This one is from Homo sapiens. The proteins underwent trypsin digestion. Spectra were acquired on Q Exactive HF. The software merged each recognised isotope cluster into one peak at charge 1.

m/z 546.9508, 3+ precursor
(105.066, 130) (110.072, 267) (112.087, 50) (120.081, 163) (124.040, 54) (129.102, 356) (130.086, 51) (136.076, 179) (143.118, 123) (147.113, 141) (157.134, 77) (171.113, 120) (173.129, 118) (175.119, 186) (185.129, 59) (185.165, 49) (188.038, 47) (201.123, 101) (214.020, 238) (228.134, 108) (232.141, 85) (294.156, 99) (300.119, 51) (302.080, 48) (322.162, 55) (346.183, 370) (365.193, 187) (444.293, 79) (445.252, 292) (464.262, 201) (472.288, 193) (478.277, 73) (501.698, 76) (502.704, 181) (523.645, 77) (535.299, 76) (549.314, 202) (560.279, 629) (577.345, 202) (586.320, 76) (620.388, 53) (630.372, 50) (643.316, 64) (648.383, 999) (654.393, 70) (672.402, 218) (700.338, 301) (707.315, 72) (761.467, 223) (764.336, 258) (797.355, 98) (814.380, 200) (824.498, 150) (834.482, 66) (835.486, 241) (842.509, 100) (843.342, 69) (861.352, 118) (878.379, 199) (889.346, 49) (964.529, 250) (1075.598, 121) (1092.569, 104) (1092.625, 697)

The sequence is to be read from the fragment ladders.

A precursor at m/z 546.9508 with charge 3+ means a neutral mass of 1637.831 Da.

Starting from water plus a proton (19.018), the y series reads from the C-terminus:
y1 175.119: +156.101 = R
y2 232.141: +57.022 = G
y3 346.183: +114.042 = N
y4 445.252: +99.069 = V
y5 560.279: +115.027 = D
y6 707.315: +147.036 = M(+15.99)
y7 764.336: +57.021 = G
y8 878.379: +114.043 = N
Remaining mass between the last y ion and MH+: 760.46 = an unread stretch

b series read N-terminus first; origin at a proton (1.007):
b 294.156: +293.149 = possibly H + R (order not shown)
b 365.193: +71.037 = A
b 464.262: +99.069 = V
b 577.345: +113.083 = L/I
b 648.383: +71.038 = A
b 761.467: +113.084 = L/I

The steps fix [gap 293.149]AVLALNGM(ox)DVNGR, where a mass stands for residues that they leave open. L is written for L/I.

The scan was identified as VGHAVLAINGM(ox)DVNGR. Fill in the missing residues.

The gap of 293.149 is VGH, calculated 293.149.
Its calculated mass is 1637.831 Da, and the precursor gives 1637.831.

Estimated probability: 0.99
Annotated peaks: {"175.119": "y1", "232.141": "y2", "346.183": "y3", "445.252": "y4", "560.279": "y5", "707.315": "y6", "764.336": "y7", "878.379": "y8", "294.156": "b3", "365.193": "b4", "464.262": "b5", "577.345": "b6", "648.383": "b7", "761.467": "b8", "643.316": "y6-CH4SO", "700.338": "y7-CH4SO", "814.380": "y8-CH4SO", "861.352": "y8-NH3", "630.372": "b7-H2O", "129.102": "a2", "620.388": "a7", "143.118": "internal-AV-CO", "157.134": "internal-LA-CO", "171.113": "internal-AV", "185.129": "internal-LA", "228.134": "internal-IN", "110.072": "imm(H)", "112.087": "imm(R-NH3)"}